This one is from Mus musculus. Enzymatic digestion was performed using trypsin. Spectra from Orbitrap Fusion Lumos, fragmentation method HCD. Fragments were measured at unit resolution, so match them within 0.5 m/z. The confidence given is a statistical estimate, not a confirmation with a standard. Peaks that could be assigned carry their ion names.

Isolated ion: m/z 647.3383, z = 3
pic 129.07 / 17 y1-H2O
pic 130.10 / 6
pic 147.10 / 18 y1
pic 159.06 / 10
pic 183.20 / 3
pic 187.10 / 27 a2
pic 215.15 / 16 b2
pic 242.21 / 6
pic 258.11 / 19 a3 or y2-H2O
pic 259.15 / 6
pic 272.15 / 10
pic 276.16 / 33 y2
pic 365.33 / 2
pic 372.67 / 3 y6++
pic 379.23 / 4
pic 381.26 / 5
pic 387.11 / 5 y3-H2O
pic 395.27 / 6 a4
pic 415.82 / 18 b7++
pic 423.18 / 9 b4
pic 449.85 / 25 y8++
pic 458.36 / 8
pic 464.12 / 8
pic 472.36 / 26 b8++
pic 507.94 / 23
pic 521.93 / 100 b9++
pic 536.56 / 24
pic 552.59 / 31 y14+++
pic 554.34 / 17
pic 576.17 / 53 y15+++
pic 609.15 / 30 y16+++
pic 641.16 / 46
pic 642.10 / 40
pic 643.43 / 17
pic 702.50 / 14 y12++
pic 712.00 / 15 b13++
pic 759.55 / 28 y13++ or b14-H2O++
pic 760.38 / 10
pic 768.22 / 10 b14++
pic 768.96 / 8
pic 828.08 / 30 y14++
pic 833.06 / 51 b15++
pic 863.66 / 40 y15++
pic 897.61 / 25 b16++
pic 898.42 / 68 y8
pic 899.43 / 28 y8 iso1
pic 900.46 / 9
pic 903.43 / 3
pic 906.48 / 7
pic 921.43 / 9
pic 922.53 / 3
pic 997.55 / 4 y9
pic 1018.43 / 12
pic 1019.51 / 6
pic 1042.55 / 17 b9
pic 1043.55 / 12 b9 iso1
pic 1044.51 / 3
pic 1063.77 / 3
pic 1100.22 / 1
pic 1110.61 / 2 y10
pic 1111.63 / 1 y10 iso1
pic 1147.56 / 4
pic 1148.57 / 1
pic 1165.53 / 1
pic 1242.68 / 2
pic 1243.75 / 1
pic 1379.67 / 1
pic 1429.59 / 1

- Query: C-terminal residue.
  Lysine (K).

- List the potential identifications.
  DVAHNHRLVPGPELEEK 99%

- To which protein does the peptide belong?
  SRC kinase signaling inhibitor 1 (Srcin1, A0A571BG39), residues 747 to 763.

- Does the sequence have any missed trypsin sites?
  1, on the C-terminal side of R7.

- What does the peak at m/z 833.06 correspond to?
  m/z 833.06 corresponds to b15++, i.e. the first 15 residues (DVAHNHRLVPGPELE), charge 2+.

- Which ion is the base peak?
  The ion observed at m/z 521.93 is b9++. It represents the first 9 residues (DVAHNHRLV), charge 2+.